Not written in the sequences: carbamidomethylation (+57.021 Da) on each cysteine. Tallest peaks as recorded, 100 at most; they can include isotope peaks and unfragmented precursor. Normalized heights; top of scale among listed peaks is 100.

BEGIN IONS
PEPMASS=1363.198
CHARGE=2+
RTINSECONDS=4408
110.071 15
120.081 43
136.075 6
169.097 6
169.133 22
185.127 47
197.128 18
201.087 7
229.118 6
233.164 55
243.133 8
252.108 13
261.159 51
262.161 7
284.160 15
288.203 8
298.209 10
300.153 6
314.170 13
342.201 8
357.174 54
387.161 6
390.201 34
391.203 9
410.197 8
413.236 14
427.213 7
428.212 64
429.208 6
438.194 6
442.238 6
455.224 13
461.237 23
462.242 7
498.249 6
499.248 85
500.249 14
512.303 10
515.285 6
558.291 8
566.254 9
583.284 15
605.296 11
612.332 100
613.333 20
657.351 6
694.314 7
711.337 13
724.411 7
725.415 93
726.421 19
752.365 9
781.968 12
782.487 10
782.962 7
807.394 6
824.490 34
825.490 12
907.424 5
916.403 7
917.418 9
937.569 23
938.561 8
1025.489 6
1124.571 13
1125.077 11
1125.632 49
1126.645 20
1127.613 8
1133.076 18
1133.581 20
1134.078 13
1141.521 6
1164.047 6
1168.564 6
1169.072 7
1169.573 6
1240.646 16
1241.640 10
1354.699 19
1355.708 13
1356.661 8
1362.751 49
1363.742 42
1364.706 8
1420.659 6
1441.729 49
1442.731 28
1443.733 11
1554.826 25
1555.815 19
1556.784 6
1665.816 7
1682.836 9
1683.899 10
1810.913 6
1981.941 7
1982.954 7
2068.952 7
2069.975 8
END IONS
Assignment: FLEAPVSGNQQLSNDGMLVILAAGDR[Label:13C(6)15N(4)]
Estimated confidence: 0.99
Mods: a heavy SILAC label on R26 | Chemical formula: C111[13C]6H191N29[15N]4O39S | Calculated mass: 2724.3780 Da | Share of listed intensity explained: 73% | Cleavages seen: 20 of 25 | Protein's organism: Homo sapiens | Order not fixed by the main ion series: F1-L2, S7-N9, G16-M17
Explained peaks: 185.127 y1 +R[Label:13C(6)15N(4)], 300.153 y2 +D, 357.174 y3 +G, 428.212 y4 +A, 499.248 y5 +A, 612.332 y6 +L, 725.415 y7 +I, 824.490 y8 +V, 937.569 y9 +L, 1125.632 y11 +GM, 1240.646 y12 +D, 1354.699 y13 +N, 1441.729 y14 +S, 1554.826 y15 +L, 1810.913 y17 +QQ, 1133.076 y22^2+, 261.159 b2 +FL, 390.201 b3 +E, 461.237 b4 +A, 558.291 b5 +P, 657.351 b6 +V, 410.197 y4-18, 1124.571 y22-17^2+, 233.164 a2, 169.097 int AP, 169.133 int PV-28, 197.128 int PV, 201.087 int EA, 243.133 int LE, 284.160 int PVS, 298.209 int ILA, 314.170 int LEA, 387.161 int SGNQ, 455.224 int PVSGN, 583.284 int PVSGNQ, 120.081 imm. F, 262.161 b2 isotope, 391.203 b3 isotope, 462.242 b4 isotope, 500.249 y5 isotope, 613.333 y6 isotope, 726.421 y7 isotope, 825.490 y8 isotope, 1125.077 y22-17^2+ isotope, 1126.645 y11 isotope, 1133.581 y22^2+ isotope, 1134.078 y22^2+ 2nd isotope, 1241.640 y12 isotope, 1355.708 y13 isotope, 1442.731 y14 isotope, 1443.733 y14 2nd isotope

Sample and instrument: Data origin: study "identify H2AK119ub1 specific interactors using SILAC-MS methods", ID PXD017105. Sample origin: Homo sapiens. Protein cleavage by trypsin. Spectra were acquired by HCD fragmentation; the instrument was Q Exactive.